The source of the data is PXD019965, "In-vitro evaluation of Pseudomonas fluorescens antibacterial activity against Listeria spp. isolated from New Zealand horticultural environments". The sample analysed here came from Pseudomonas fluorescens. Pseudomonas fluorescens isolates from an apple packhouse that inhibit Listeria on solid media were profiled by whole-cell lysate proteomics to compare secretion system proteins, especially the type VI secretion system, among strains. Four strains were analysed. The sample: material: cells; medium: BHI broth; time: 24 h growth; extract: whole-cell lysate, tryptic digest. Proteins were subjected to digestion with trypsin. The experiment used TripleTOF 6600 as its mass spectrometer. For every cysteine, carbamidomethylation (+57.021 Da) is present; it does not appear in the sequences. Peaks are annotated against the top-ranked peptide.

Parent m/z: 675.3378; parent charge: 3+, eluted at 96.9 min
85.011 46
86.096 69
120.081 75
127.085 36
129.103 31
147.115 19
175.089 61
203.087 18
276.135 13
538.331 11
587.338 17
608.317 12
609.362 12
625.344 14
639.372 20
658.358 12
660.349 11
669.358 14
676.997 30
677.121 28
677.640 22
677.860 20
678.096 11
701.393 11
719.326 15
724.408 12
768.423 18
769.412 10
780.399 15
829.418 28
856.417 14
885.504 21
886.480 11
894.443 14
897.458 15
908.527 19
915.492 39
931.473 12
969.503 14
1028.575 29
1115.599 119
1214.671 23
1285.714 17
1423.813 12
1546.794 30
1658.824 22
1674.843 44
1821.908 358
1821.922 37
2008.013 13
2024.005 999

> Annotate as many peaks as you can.
86.096 is imm(L/I), 120.081 is imm(F), 129.103 is y(1)-H2O, 147.115 is y(1), 175.089 is a(2), 203.087 is b(2), 639.372 is y(5), 768.423 is y(6), 829.418 is y(14)-NH3++, 915.492 is y(7), 1028.575 is y(8), 1115.599 is y(9), 1214.671 is y(10), 1285.714 is y(11), 1546.794 is y(13), 1674.843 is y(14), 1821.922 is y(15), 2024.005 is precursor

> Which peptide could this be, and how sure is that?
AMFQNM[Oxidation]AVSLFEHELIK
Assignment confidence: 0.99

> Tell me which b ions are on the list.
b2.

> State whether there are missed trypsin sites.
No missed sites.

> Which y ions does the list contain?
y1, y5, y6, y7, y8, y9, y10, y11, y13, y14 and y15.

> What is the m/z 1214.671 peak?
The peak at m/z 1214.671 is assigned to y(10), which represents the last 10 residues (VSLFEHELIK), charge 1+.